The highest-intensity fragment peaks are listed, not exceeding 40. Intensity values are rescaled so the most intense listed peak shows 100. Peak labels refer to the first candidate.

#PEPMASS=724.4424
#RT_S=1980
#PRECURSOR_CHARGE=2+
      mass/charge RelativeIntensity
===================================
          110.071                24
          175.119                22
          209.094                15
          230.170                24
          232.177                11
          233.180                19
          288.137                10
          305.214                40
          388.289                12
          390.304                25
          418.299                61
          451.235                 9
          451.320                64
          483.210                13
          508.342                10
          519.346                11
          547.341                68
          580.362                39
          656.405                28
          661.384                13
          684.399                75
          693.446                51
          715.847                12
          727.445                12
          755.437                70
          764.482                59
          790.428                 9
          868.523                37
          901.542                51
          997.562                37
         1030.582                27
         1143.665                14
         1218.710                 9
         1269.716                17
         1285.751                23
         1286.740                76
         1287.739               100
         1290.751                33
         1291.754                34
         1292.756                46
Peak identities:
| m/z | ion |
|---|---|
| 451.320 | y1 |
| 580.362 | y2 |
| 693.446 | y3 |
| 764.482 | y4 |
| 901.542 | y5 |
| 1030.582 | y6 |
| 418.299 | b1 |
| 547.341 | b2 |
| 684.399 | b3 |
| 755.437 | b4 |
| 868.523 | b5 |
| 997.562 | b6 |
| 390.304 | a1 |
| 519.346 | a2 |
| 656.405 | a3 |
| 727.445 | a4 |
| 110.071 | immonium H |
| 305.214 | intact tag |
Peptide matches:
#1 [TMTpro]-LEHALEK[TMTpro] 0.99
Theoretical neutral mass: 1446.8692 Da
Explained intensity: 60%
Cleavages seen: 6 of 6
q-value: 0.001

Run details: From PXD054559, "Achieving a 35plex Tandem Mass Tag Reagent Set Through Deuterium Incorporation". Sampled organism(s): Homo sapiens. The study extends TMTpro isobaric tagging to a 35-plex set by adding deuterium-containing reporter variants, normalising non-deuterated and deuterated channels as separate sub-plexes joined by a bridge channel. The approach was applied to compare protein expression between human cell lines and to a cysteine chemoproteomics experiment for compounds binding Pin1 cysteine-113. Sample conditions: material: cells. Enzyme: trypsin. MS/MS fragmentation: HCD.